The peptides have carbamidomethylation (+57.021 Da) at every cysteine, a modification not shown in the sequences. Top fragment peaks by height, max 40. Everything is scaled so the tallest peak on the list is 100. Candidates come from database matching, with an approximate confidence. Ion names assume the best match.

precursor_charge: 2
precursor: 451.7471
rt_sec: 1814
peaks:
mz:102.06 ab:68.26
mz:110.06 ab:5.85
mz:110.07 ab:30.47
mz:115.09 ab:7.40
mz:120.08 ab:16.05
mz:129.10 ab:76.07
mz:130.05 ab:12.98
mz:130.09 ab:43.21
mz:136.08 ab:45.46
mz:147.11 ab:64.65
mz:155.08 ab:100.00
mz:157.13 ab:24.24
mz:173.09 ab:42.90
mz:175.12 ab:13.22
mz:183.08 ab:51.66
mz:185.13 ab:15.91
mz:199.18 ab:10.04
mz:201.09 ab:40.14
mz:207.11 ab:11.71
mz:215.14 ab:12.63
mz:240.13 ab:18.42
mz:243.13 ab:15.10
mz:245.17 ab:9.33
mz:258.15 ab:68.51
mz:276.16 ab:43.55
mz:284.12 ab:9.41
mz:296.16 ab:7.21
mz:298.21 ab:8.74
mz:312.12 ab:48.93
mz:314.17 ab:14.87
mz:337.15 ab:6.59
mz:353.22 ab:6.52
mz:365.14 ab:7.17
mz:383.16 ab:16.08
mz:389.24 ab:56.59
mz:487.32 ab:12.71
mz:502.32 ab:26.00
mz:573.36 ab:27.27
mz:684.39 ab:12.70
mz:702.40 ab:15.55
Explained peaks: 147.11 -> y_1 | 276.16 -> y_2 | 389.24 -> y_3 | 502.32 -> y_4 | 573.36 -> y_5 | 702.40 -> y_6 | 201.09 -> b_2 | 129.10 -> y_1-H2O | 130.09 -> y_1-NH3 | 258.15 -> y_2-H2O | 684.39 -> y_6-H2O | 183.08 -> b_2-H2O | 312.12 -> b_3-H2O | 383.16 -> b_4-H2O | 102.06 -> a_1 | 173.09 -> a_2 | 157.13 -> int. AL-CO | 185.13 -> int. AL | 215.14 -> int. LE-CO | 243.13 -> int. LE | 296.16 -> int. EAL-H2O | 298.21 -> int. ALL | 314.17 -> int. EAL
Call: EAEALLEK, near certain, 99%
Modified residues: none
Formula: C39H67N9O15
Calculated mass: 901.4757 Da
Error: +4.4 ppm
Intensity explained: 71%
Bonds covered: 6 of 7
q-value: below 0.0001
Neutral mass: 901.480 Da

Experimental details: Protease: trypsin. Spectra were acquired on Q Exactive.